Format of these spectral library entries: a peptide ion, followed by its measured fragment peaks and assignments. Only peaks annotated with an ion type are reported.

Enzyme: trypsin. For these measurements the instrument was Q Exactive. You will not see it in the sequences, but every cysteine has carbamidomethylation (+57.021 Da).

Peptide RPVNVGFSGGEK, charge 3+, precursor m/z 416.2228
254.1603 ... 170 <b2>
258.1429 ... 100 <y2-H2O>
333.1755 ... 97 <y3>
353.2268 ... 159 <b3>
390.1965 ... 248 <y4>
439.2769 ... 149 <a4>
467.2707 ... 999 <b4>
477.2280 ... 441 <y5>
538.3443 ... 120 <a5>
566.3386 ... 76 <b5>
623.3623 ... 212 <b6>
681.3162 ... 336 <y7>
Confidence: almost certain, 99%